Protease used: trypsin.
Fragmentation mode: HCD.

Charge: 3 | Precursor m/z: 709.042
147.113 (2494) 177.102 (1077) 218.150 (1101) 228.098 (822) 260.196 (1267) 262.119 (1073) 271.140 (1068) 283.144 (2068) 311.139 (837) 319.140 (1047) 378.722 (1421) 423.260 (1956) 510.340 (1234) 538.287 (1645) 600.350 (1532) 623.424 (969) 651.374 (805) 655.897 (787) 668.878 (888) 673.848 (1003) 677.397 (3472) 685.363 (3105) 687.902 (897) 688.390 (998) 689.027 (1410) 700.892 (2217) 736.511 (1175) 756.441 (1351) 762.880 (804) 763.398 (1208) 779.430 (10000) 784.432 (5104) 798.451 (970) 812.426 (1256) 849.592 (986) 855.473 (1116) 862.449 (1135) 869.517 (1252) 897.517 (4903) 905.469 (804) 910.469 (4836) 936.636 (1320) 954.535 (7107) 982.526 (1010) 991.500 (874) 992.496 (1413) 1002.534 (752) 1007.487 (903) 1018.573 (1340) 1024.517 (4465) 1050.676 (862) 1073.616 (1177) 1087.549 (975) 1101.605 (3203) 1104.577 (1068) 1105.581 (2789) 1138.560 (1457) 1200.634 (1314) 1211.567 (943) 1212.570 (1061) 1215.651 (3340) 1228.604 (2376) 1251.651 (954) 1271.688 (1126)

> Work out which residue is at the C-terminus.
It is lysine (K).

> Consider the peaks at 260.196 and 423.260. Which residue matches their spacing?
Taking the difference yields 163.064, in agreement with tyrosine (Y), residue mass 163.063.

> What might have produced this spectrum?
{"VSQVRDVIGFNMAGLDYLK": "secure"}

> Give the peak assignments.
147.113  y1
260.196  y2
262.119  int(FN)
319.140  int(GFN)
423.260  y3
538.287  y4
651.374  y5
673.848  b12 2+
685.363  b6
756.441  a7
779.430  y7
784.432  b7
869.517  a8
897.517  b8
910.469  y8
954.535  b9
1007.487  y9-NH3
1024.517  y9
1073.616  a10
1101.605  b10
1211.567  y11-NH3
1212.570  y11-NH3 iso1
1215.651  b11
1228.604  y11

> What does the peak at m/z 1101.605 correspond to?
The peak at m/z 1101.605 is b10: the first 10 residues (VSQVRDVIGF), charge 1+.

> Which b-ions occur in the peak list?
b6, b7, b8, b9, b10, b11 and b12.